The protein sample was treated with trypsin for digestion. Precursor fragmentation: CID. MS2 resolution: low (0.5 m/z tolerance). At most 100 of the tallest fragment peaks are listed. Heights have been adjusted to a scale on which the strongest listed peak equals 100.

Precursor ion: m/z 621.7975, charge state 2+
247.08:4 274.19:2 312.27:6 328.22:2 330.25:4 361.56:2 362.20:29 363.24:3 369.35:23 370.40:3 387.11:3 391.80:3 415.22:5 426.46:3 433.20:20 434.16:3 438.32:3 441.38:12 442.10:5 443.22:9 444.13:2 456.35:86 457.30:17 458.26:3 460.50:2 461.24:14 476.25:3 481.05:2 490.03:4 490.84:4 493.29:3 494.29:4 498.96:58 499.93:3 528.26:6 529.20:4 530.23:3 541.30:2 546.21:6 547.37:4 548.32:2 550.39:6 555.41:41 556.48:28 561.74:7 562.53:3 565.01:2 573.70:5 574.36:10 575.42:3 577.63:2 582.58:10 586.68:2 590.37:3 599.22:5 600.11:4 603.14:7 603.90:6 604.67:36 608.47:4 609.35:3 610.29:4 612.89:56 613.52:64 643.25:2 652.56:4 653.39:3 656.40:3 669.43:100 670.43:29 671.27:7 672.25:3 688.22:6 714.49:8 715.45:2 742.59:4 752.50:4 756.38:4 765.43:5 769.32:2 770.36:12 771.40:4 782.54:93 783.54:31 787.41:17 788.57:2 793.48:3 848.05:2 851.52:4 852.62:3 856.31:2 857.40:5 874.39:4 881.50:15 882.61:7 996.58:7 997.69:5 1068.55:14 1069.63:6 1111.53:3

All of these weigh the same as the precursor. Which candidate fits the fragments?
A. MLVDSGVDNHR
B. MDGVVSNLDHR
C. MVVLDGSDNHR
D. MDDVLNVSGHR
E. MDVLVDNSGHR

MDDVLNVSGHR, listed as D. For the b and y ions, the match counts are 9 for A, 7 for B, 9 for C, 21 for D and 11 for E.

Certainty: 0.99
Annotation: b2 247.08, y2 312.27, b3 362.20, b3 isotope 363.24, y3 369.35, y3 isotope 370.40, a4 433.20, y4-18 438.32, y8^2 441.38, b4-18 443.22, b4-18 isotope 444.13, y4 456.35, y4 isotope 457.30, b4 461.24, y9^2 498.96, y5 555.41, b5 574.36, b5 isotope 575.42, p-18^2 612.89, y6 669.43, y6 isotope 670.43, b7-17 770.36, b7-17 isotope 771.40, y7 782.54, y7 isotope 783.54, b7 787.41, b7 isotope 788.57, b8 874.39, y8 881.50, y8 isotope 882.61, y9 996.58, y9 isotope 997.69, b10 1068.55, b10 isotope 1069.63